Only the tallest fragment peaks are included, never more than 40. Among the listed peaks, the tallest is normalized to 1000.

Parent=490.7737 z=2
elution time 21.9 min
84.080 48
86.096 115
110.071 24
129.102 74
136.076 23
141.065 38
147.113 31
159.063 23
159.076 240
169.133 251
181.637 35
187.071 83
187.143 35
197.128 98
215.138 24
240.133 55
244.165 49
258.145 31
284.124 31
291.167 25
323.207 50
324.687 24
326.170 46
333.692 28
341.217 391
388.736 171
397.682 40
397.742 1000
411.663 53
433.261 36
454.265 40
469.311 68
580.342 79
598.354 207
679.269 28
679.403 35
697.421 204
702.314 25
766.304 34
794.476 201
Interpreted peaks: 147.113 is y_1, 244.165 is y_2, 341.217 is y_3, 469.311 is y_4, 598.354 is y_5, 697.421 is y_6, 794.476 is y_7, 397.742 is y_7++, 433.261 is y_8++, 187.071 is b_2, 284.124 is b_3, 129.102 is y_1-H2O, 323.207 is y_3-H2O, 580.342 is y_5-H2O, 291.167 is y_5-NH3++, 388.736 is y_7-H2O++, 159.076 is a_2, 169.133 is internal-PV-CO, 197.128 is internal-PV, 240.133 is internal-EK-H2O, 258.145 is internal-EK, 326.170 is internal-PVE, 454.265 is internal-PVEK, 84.080 is imm K-NH3
Peptide call: DAPVEKPPK 99%
Elemental formula: C44H73N11O14 | Monoisotopic mass: 979.5338 Da | Matched intensity: 86% | Bonds covered: 8 of 8 | Precursor neutral mass: 979.533 Da | Cleavage: one end was not made by the enzyme | Residues the ladder does not order: none

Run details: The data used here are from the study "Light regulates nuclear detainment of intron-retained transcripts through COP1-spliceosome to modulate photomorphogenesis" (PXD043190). Taxonomy: Arabidopsis thaliana. Sample details: genotype: DCS1 overexpression (YFP tag); treatment: immunoprecipitation bait DCS1 (YFP tag). enzyme=trypsin. Note that the data were acquired on Orbitrap Fusion with HCD fragmentation.